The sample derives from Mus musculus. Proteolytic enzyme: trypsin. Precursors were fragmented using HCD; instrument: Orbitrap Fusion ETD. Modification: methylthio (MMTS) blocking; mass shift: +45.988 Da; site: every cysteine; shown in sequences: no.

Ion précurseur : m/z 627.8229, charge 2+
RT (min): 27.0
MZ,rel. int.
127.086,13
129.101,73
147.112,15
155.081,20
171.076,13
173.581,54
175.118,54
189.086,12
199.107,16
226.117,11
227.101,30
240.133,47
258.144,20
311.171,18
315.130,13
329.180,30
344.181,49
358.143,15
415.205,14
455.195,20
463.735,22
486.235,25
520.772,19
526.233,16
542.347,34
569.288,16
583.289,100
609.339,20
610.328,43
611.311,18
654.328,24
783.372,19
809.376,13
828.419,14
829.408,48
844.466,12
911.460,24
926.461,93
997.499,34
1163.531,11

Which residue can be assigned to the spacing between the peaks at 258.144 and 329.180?
Spacing 71.036 -> alanine (A), residue mass 71.037.

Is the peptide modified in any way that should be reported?
Negative.

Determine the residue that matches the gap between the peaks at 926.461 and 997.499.
That is a gap of 71.038, so it matches alanine (A) (residue mass 71.037).

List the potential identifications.
KEAPPMEKPEV - very strong, 99%

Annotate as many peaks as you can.
344.181 [y3], 829.408 [y7], 415.205 [y7^2], 926.461 [y8], 463.735 [y8^2], 997.499 [y9], 258.144 [b2], 329.180 [b3], 654.328 [b6], 783.372 [b7], 911.460 [b8], 569.288 [b10^2], 240.133 [b2-18], 311.171 [b3-18], 199.107 [int(PE-28)], 227.101 [int(PE)], 358.143 [int(PME)], 455.195 [int(PPME)], 486.235 [int(PMEK)], 583.289 [int(PPMEK)]

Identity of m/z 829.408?
Peak at m/z 829.408, assigned y7: the last 7 residues (PMEKPEV), charge 1+.

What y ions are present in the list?
y3, y7, y8 and y9.